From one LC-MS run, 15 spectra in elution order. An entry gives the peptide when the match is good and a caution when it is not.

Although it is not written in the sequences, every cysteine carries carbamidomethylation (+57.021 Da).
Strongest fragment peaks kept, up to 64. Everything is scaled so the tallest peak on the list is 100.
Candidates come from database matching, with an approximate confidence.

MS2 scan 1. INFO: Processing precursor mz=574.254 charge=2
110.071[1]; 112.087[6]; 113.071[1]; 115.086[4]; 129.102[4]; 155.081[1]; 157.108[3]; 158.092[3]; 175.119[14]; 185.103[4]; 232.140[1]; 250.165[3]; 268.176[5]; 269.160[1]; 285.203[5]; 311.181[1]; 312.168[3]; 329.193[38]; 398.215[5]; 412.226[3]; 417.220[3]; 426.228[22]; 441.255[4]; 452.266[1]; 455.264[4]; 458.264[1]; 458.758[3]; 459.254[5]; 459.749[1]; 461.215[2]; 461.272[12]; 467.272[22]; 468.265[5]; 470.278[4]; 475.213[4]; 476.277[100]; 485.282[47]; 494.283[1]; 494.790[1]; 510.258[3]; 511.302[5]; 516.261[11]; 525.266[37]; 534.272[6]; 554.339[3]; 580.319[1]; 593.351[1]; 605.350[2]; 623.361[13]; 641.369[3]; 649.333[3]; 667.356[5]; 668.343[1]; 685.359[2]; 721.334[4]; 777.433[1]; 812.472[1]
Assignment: KRSS[Phospho]LS[Phospho]PGR [60%]; KRS[Phospho]SLS[Phospho]PGR [40%]
The doubt is over which residue is modified.
Marked peaks, assuming the first:
* 175.12 = y1
* 232.14 = y2
* 329.19 = y3
* 285.20 = b2
* 157.11 = y1-18
* 158.09 = y1-17
* 311.18 = y3-18
* 312.17 = y3-17
* 398.22 = y4-98
* 511.30 = y5-98
* 461.22 = y8-98^2
* 268.18 = b2-17
* 441.26 = b4-98
* 554.34 = b5-98
* 721.33 = b6-98
* 525.27 = precursor-98^2
* 112.09 = R-17 immonium

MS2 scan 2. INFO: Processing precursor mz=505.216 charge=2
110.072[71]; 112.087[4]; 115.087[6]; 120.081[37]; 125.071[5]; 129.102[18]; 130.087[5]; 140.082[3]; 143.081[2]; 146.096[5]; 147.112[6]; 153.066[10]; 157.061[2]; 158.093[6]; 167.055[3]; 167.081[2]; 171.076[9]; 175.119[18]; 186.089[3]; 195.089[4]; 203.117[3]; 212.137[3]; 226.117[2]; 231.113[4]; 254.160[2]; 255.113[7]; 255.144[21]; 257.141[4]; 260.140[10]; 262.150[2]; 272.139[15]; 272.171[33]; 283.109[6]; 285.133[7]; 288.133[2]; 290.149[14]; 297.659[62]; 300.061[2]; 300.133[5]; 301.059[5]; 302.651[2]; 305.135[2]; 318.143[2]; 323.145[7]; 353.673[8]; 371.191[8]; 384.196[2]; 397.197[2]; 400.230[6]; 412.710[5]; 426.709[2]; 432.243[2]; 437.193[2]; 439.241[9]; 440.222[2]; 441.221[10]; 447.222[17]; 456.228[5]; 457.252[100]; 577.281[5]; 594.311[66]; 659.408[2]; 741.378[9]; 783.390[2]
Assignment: ST[Phospho]FHGQPR [80%]; S[Phospho]TFHGQPR [15%]
The doubt is over which residue is modified.
Marked peaks, assuming the first:
* 175.12 = y1
* 272.17 = y2
* 400.23 = y3
* 457.25 = y4
* 594.31 = y5
* 297.66 = y5^2
* 741.38 = y6
* 371.19 = y6^2
* 158.09 = y1-17
* 254.16 = y2-18
* 255.14 = y2-17
* 439.24 = y4-18
* 440.22 = y4-17
* 577.28 = y5-17
* 412.71 = y7-98^2
* 171.08 = b2-98
* 318.14 = b3-98
* 456.23 = precursor-98^2
* 186.09 = internal-GQ
* 195.09 = internal-HG
* 226.12 = internal-QP
* 257.14 = internal-FH-28
* 285.13 = internal-FH
* 323.15 = internal-HGQ
* 110.07 = H immonium
* 112.09 = R-17 immonium
* 120.08 = F immonium

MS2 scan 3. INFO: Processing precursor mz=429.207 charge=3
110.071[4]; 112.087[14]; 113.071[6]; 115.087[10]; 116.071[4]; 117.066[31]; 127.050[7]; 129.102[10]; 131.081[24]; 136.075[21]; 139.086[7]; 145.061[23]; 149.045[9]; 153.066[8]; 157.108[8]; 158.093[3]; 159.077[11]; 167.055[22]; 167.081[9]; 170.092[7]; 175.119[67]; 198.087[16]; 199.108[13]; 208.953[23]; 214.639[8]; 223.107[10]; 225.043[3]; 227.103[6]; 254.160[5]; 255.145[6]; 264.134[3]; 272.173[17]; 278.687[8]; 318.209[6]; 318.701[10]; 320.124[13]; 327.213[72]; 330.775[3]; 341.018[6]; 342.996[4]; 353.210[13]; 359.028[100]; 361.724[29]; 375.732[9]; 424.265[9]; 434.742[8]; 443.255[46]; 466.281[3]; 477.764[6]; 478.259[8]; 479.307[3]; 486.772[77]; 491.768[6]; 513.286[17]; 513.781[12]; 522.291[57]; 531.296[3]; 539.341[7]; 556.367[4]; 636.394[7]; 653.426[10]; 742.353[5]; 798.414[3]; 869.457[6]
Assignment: GSASYS[Phospho]PPRKR [99%]
Elemental formula: C51H85N18O19P; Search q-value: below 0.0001; Stretches of unproven order: G1-S2, A3-S6, P8-K10
Marked peaks:
* 175.12 = y1
* 556.37 = y4
* 278.69 = y4^2
* 653.43 = y5
* 327.21 = y5^2
* 145.06 = b2
* 157.11 = y1-18
* 158.09 = y1-17
* 539.34 = y4-17
* 636.39 = y5-17
* 318.70 = y5-17^2
* 361.72 = y6-98^2
* 443.26 = y7-98^2
* 486.77 = y8-98^2
* 522.29 = y9-98^2
* 127.05 = b2-18
* 198.09 = b3-18
* 117.07 = a2
* 131.08 = internal-SA-28
* 159.08 = internal-SA
* 254.16 = internal-PR
* 479.31 = internal-PPRK
* 112.09 = R-17 immonium
* 136.08 = Y immonium

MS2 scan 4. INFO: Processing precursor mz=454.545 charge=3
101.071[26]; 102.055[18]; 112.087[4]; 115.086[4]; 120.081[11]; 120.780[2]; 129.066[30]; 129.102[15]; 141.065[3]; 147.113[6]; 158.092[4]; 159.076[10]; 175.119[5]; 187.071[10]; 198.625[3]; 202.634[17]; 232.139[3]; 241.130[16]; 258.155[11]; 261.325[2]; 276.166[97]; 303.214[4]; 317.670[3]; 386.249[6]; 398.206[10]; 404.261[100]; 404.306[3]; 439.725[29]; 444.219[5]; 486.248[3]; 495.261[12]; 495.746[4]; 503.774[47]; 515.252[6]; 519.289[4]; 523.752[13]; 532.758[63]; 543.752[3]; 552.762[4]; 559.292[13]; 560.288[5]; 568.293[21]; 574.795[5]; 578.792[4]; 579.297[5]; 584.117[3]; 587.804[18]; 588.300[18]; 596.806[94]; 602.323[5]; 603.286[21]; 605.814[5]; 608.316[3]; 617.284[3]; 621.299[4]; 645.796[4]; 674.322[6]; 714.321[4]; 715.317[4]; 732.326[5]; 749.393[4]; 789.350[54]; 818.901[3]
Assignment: AGETRFT[Phospho]DTRK [85%]; AGET[Phospho]RFTDTRK [10%]
The doubt is over which residue is modified.
Elemental formula: C53H89N18O22P; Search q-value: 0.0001; Stretches of unproven order: T4-R5, F6-T7
Marked peaks, assuming the first:
* 147.11 = y1
* 303.21 = y2
* 404.26 = y3
* 202.63 = y3^2
* 519.29 = y4
* 552.76 = y8^2
* 617.28 = y9^2
* 645.80 = y10^2
* 129.07 = b2
* 515.25 = b5
* 129.10 = y1-18
* 386.25 = y3-18
* 602.32 = y5-98
* 749.39 = y6-98
* 503.77 = y8-98^2
* 543.75 = y8-18^2
* 568.29 = y9-98^2
* 596.81 = y10-98^2
* 101.07 = a2
* 159.08 = internal-GE-28
* 187.07 = internal-GE
* 258.16 = internal-TR
* 444.22 = internal-GETR
* 102.06 = E immonium
* 112.09 = R-17 immonium
* 120.08 = F immonium

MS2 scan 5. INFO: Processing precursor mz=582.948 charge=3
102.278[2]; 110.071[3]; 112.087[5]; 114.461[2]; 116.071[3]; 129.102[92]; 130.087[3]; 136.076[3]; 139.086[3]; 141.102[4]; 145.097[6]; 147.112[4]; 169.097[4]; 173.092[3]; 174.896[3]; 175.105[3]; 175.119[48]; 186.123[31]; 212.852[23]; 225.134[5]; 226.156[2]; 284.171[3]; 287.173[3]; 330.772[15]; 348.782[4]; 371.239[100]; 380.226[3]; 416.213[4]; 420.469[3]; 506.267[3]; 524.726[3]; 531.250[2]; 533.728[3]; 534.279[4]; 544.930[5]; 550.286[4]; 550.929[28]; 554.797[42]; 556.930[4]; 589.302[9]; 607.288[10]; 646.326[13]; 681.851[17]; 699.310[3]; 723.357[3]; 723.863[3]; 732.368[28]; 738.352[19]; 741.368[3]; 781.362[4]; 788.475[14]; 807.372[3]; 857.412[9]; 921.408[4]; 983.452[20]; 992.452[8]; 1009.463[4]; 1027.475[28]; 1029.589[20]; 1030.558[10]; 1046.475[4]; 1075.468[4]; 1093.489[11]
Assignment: GKTANS[Phospho]PGSGARPDPVR [99%]
Elemental formula: C68H116N25O27P; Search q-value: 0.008; Stretches of unproven order: G1-K2, A4-S6, G8-D14, P15-V16
Marked peaks:
* 175.12 = y1
* 371.24 = y3
* 506.27 = y10^2
* 554.80 = y11^2
* 781.36 = y15^2
* 186.12 = b2
* 287.17 = b3
* 589.30 = y12-98^2
* 646.33 = y13-98^2
* 681.85 = y14-98^2
* 732.37 = y15-98^2
* 169.10 = b2-17
* 550.29 = precursor-98^3
* 145.10 = internal-TA-28
* 173.09 = internal-TA
* 112.09 = R-17 immonium

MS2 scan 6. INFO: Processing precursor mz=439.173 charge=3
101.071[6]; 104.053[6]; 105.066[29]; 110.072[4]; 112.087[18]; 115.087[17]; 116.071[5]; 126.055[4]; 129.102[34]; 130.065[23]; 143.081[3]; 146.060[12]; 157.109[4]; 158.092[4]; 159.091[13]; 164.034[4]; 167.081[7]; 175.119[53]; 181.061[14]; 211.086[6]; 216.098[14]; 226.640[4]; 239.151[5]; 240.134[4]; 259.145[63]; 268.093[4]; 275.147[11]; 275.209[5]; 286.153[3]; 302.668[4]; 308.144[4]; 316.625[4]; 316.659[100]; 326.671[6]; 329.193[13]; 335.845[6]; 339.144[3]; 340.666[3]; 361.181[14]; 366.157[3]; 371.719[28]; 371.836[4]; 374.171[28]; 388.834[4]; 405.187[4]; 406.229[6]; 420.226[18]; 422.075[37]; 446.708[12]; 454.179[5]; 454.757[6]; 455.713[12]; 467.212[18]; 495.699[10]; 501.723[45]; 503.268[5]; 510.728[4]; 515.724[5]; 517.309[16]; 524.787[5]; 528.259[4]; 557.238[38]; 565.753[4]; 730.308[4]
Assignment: SQS[Phospho]WDDRGER [99%]
Elemental formula: C49H75N18O23P; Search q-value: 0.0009; Stretches of unproven order: S1-Q2, G8-E9
Marked peaks:
* 175.12 = y1
* 361.18 = y3
* 259.15 = y4^2
* 316.66 = y5^2
* 374.17 = y6^2
* 467.21 = y7^2
* 216.10 = b2
* 157.11 = y1-18
* 158.09 = y1-17
* 286.15 = y2-18
* 308.14 = y5-17^2
* 730.31 = y6-17
* 501.72 = y8-98^2
* 565.75 = y9-98^2
* 101.07 = Q immonium
* 112.09 = R-17 immonium
* 159.09 = W immonium

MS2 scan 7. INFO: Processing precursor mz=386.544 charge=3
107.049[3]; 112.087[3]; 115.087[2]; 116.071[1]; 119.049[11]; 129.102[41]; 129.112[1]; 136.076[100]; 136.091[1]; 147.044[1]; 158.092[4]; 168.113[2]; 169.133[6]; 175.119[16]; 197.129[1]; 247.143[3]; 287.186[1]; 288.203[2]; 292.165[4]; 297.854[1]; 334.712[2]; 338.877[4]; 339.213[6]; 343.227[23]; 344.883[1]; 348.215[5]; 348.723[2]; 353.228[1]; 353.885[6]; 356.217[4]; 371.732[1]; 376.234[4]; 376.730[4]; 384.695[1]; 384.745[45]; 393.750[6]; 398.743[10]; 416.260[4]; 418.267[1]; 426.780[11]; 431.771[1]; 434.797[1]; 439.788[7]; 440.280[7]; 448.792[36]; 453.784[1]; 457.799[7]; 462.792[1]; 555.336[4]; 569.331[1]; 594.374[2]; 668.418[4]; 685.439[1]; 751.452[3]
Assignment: YKT[Phospho]LRQIR [99%]
Elemental formula: C48H85N16O15P; Stretches of unproven order: Y1-K2, L4-R5
Marked peaks:
* 175.12 = y1
* 288.20 = y2
* 416.26 = y3
* 685.44 = y5
* 343.23 = y5^2
* 292.17 = b2
* 158.09 = y1-17
* 136.09 = y2-17^2
* 555.34 = y4-17
* 668.42 = y5-17
* 334.71 = y5-17^2
* 384.75 = y6-98^2
* 448.79 = y7-98^2
* 353.89 = precursor-98^3
* 112.09 = R-17 immonium
* 129.11 = R immonium
* 136.08 = Y immonium

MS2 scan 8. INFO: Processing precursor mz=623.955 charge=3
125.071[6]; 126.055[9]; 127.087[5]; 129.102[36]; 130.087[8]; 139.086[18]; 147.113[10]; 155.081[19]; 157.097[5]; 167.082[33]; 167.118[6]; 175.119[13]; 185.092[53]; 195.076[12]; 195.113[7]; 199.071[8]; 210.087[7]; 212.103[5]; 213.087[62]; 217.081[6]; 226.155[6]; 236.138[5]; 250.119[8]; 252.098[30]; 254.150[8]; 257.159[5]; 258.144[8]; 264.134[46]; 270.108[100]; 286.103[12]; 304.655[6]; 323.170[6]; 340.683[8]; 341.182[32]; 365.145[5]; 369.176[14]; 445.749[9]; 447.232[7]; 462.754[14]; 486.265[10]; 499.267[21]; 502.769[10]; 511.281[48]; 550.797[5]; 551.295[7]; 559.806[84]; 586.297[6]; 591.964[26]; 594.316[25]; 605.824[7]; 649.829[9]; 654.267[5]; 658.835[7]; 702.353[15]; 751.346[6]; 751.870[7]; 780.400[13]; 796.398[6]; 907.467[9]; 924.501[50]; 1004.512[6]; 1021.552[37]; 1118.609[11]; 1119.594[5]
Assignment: DPGVSES[Phospho]PPPGRQPNQK [99%]
Elemental formula: C75H121N24O30P; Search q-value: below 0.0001; Stretches of unproven order: D1-P2, S5-S7, P10-Q13, N15-Q16
Marked peaks:
* 147.11 = y1
* 195.11 = y3^2
* 486.27 = y4
* 924.50 = y8
* 462.75 = y8^2
* 1021.55 = y9
* 511.28 = y9^2
* 1118.61 = y10
* 559.81 = y10^2
* 751.35 = y13^2
* 213.09 = b2
* 270.11 = b3
* 369.18 = b4
* 129.10 = y1-18
* 130.09 = y1-17
* 257.16 = y2-18
* 258.14 = y2-17
* 907.47 = y8-17
* 502.77 = y9-17^2
* 551.30 = y10-17^2
* 594.32 = y11-98^2
* 658.84 = y12-98^2
* 702.35 = y13-98^2
* 780.40 = y15-98^2
* 195.08 = b2-18
* 252.10 = b3-18
* 654.27 = b7-98
* 185.09 = a2
* 341.18 = a4
* 127.09 = internal-PG-28
* 155.08 = internal-PG
* 157.10 = internal-GV
* 199.07 = internal-SE-18
* 212.10 = internal-PN
* 217.08 = internal-SE
* 254.15 = internal-PGV

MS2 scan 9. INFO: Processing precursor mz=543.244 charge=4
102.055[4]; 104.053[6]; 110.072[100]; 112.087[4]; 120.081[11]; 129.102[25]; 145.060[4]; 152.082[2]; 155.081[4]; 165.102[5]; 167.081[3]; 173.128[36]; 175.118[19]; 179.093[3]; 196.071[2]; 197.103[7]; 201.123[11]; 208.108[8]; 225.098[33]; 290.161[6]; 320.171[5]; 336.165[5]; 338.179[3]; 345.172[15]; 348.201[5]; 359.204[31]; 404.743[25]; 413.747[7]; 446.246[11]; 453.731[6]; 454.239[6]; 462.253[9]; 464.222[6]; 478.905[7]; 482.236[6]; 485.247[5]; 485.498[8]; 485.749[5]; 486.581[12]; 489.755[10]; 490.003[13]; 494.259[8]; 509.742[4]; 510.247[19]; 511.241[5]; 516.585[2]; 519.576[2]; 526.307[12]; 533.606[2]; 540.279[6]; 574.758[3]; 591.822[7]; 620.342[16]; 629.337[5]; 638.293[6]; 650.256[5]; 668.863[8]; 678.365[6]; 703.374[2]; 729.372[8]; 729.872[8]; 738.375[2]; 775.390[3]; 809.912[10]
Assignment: HSLSGSS[Phospho]PGMKDIPRT[Phospho]PSR [65%]; HSLSGS[Phospho]SPGMKDIPRT[Phospho]PSR [20%]; HSLS[Phospho]GSSPGMKDIPRT[Phospho]PSR [5%]
The doubt is over which residue is modified.
Marked peaks, assuming the first:
* 175.12 = y1
* 359.20 = y3
* 453.73 = y7^2
* 511.24 = y8^2
* 478.91 = y12^3
* 225.10 = b2
* 338.18 = b3
* 482.24 = b5
* 348.20 = y6-98^2
* 404.74 = y7-98^2
* 462.25 = y8-98^2
* 526.31 = y9-98^2
* 591.82 = y10-98^2
* 620.34 = y11-98^2
* 668.86 = y12-98^2
* 320.17 = b3-18
* 464.22 = b5-18
* 638.29 = b7-98
* 197.10 = a2
* 454.24 = a5
* 145.06 = internal-SG
* 155.08 = internal-PG
* 173.13 = internal-SL-28
* 201.12 = internal-SL
* 104.05 = M immonium
* 110.07 = H immonium
* 112.09 = R-17 immonium

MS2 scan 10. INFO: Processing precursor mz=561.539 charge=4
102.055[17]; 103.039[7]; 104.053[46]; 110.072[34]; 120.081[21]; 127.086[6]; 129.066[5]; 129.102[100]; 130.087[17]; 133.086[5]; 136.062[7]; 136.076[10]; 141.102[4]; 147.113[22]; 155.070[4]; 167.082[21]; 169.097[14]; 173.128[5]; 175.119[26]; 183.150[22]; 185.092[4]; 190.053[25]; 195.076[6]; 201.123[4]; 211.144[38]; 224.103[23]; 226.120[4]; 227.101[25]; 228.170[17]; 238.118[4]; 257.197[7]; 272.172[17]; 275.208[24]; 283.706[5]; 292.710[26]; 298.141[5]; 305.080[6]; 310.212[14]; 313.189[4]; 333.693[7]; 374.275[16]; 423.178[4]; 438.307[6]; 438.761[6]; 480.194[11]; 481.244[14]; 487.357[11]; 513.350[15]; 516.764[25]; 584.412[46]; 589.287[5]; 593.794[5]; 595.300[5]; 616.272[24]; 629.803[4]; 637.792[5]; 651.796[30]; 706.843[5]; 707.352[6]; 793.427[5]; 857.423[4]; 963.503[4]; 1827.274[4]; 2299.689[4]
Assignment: ATS[Phospho]PSKSVAHGQAPEMPLVKK [50%]; ATSPS[Phospho]KSVAHGQAPEMPLVKK [15%]; AT[Phospho]SPSKSVAHGQAPEMPLVKK [15%]; ATSPSKS[Phospho]VAHGQAPEMPLVKK [10%]
The doubt is over which residue is modified.
Marked peaks, assuming the first:
* 147.11 = y1
* 275.21 = y2
* 374.28 = y3
* 487.36 = y4
* 584.41 = y5
* 292.71 = y5^2
* 616.27 = b12^2
* 651.80 = b13^2
* 129.10 = y1-18
* 130.09 = y1-17
* 257.20 = y2-18
* 298.14 = internal-APE
* 310.21 = internal-PLV
* 313.19 = internal-PSK
* 438.31 = internal-PLVK
* 102.06 = E immonium
* 104.05 = M immonium
* 110.07 = H immonium

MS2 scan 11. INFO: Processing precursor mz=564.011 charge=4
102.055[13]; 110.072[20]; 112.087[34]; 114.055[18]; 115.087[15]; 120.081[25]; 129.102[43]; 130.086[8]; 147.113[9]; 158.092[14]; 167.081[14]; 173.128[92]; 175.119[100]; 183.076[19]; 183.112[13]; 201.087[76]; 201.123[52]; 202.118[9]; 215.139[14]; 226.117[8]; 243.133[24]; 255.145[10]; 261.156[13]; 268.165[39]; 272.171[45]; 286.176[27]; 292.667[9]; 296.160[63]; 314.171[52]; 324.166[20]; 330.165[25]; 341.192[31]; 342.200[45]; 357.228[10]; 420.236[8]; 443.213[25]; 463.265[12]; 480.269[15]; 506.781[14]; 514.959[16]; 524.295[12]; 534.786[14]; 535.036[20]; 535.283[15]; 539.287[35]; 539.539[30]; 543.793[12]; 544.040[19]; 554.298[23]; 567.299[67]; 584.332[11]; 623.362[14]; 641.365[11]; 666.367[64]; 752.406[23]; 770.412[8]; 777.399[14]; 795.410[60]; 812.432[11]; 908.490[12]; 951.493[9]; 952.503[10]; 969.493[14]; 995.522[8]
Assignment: S[Phospho]KSEDSALFTHHSLGSEVNK [25%]; DGDSCRNGEKHMLPGLSHNK with an M+1 precursor [15%]; SKSEDS[Phospho]ALFTHHSLGSEVNK [10%]; SKS[Phospho]EDSALFTHHSLGSEVNK [5%]
Marked peaks, assuming the first:
* 147.11 = y1
* 261.16 = y2
* 324.17 = y9^3
* 770.41 = y14^2
* 129.10 = y1-18
* 130.09 = y1-17
* 952.50 = y9-18
* 102.06 = E immonium
* 110.07 = H immonium
* 120.08 = F immonium

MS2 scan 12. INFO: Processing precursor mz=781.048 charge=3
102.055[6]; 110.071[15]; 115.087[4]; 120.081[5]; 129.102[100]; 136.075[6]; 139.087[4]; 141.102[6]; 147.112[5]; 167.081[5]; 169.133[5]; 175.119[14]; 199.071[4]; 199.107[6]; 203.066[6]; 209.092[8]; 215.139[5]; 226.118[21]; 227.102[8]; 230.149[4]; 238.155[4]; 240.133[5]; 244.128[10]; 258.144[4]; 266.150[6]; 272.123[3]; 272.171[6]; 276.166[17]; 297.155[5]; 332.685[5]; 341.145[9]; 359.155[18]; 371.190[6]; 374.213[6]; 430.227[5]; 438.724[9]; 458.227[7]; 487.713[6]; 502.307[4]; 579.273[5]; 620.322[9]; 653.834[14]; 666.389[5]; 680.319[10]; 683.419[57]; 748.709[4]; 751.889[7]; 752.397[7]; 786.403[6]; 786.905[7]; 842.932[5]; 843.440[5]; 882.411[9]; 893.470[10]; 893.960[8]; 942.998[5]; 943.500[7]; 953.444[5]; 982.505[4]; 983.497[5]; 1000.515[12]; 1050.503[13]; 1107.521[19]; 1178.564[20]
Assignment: DKDVTLS[Phospho]PVKAGPATTTSSETR [99%]
Elemental formula: C94H162N27O40P; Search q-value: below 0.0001; Stretches of unproven order: D1-K2, T5-S7, P8-V9, S18-E20
Marked peaks:
* 175.12 = y1
* 276.17 = y2
* 579.27 = y5
* 680.32 = y6
* 882.41 = y8
* 953.44 = y9
* 1050.50 = y10
* 1107.52 = y11
* 1178.56 = y12
* 653.83 = y13^2
* 751.89 = y15^2
* 244.13 = b2
* 359.16 = b3
* 458.23 = b4
* 786.40 = y16-98^2
* 842.93 = y17-98^2
* 893.47 = y18-98^2
* 943.00 = y19-98^2
* 1000.52 = y20-98^2
* 226.12 = b2-18
* 227.10 = b2-17
* 341.15 = b3-18
* 371.19 = b7-98^2
* 430.23 = a4
* 215.14 = internal-TL
* 297.16 = internal-AGPA
* 102.06 = E immonium
* 752.40 = y15^2+i
* 786.91 = y16-98^2+i
* 843.44 = y17-98^2+i
* 943.50 = y19-98^2+i

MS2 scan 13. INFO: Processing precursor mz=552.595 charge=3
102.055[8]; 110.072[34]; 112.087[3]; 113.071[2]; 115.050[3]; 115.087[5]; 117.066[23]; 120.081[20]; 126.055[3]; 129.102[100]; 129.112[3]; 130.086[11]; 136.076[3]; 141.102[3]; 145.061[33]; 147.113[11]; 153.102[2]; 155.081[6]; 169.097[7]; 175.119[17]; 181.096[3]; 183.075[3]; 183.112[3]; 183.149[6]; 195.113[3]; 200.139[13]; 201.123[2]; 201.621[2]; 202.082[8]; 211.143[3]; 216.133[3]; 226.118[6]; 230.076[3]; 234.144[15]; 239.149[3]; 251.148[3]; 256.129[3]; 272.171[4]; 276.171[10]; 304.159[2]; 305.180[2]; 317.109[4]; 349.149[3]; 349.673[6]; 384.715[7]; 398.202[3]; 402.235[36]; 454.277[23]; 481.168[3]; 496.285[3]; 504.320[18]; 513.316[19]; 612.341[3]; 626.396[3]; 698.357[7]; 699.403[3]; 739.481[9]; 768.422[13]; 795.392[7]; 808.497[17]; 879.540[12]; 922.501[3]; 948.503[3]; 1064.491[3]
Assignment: SGGDFKPTS[Phospho]PSLPASK [98%]
Elemental formula: C69H111N18O27P; Stretches of unproven order: S1-G2, F5-K6, P7-S9, P10-L12
Marked peaks:
* 147.11 = y1
* 234.14 = y2
* 305.18 = y3
* 402.24 = y4
* 201.62 = y4^2
* 699.40 = y7
* 1064.49 = y10
* 145.06 = b2
* 202.08 = b3
* 317.11 = b4
* 129.10 = y1-18
* 130.09 = y1-17
* 216.13 = y2-18
* 768.42 = y8-98
* 384.72 = y8-98^2
* 117.07 = a2
* 230.08 = internal-GGD
* 256.13 = internal-PAS
* 120.08 = F immonium

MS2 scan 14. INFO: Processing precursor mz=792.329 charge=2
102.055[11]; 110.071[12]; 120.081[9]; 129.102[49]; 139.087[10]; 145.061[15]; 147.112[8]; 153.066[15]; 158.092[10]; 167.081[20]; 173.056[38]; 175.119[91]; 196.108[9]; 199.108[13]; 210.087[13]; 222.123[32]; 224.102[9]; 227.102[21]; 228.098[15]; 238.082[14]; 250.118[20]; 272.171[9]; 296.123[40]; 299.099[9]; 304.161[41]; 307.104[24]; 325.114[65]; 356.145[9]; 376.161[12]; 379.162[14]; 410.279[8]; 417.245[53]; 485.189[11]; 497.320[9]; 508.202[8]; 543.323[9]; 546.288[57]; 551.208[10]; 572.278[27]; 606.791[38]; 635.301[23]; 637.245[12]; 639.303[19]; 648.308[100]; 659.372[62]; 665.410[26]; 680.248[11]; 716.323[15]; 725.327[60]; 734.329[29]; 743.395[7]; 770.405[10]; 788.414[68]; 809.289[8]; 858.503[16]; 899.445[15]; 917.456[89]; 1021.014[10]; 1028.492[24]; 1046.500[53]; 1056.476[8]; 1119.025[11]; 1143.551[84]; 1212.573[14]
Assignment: DGTS[Phospho]PEEEIEIER [99%]
Elemental formula: C61H99N16O31P; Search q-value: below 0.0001; Stretches of unproven order: D1-G2, T3-S4
Marked peaks:
* 175.12 = y1
* 304.16 = y2
* 417.25 = y3
* 546.29 = y4
* 659.37 = y5
* 788.41 = y6
* 917.46 = y7
* 1046.50 = y8
* 1143.55 = y9
* 572.28 = y9^2
* 173.06 = b2
* 158.09 = y1-17
* 770.41 = y6-18
* 899.45 = y7-18
* 1028.49 = y8-18
* 1212.57 = y10-98
* 606.79 = y10-98^2
* 145.06 = a2
* 199.11 = internal-PE-28
* 227.10 = internal-PE
* 356.15 = internal-PEE
* 485.19 = internal-PEEE
* 102.06 = E immonium

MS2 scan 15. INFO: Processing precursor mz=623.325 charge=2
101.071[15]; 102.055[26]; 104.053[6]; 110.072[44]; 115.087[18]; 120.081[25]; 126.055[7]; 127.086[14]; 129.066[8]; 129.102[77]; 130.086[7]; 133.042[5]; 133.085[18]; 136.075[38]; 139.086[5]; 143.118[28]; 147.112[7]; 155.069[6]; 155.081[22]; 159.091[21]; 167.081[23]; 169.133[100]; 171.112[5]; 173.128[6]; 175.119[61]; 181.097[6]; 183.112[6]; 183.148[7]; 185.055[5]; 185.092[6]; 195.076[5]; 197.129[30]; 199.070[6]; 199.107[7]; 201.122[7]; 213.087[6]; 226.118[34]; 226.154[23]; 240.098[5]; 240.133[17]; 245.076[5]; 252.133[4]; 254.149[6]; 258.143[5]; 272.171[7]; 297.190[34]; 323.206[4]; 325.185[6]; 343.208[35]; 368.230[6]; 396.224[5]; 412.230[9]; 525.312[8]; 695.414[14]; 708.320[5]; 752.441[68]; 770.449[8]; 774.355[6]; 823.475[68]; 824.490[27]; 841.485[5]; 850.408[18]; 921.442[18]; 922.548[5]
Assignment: AGPVAGGLLS[Phospho]PAR [99%]
Elemental formula: C51H89N16O18P; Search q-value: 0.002; Stretches of unproven order: A1-G2, G6-S10, P11-A12
Marked peaks:
* 175.12 = y1
* 343.21 = y3
* 850.41 = y8
* 921.44 = y9
* 129.07 = b2
* 226.12 = b3
* 325.19 = b4
* 396.22 = b5
* 412.23 = y4-98
* 525.31 = y5-98
* 695.41 = y7-98
* 752.44 = y8-98
* 823.48 = y9-98
* 922.55 = y10-98
* 101.07 = a2
* 297.19 = a4
* 368.23 = a5
* 254.15 = internal-GPV

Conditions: The sample comes from Homo sapiens. Experimental condition: health: multiple myeloma; strain: AMO-1; extract: phosphopeptide enrichment (Fe3+-IMAC). The protein sample was treated with trypsin for digestion. Recorded with HCD fragmentation (instrument: Q Exactive Plus).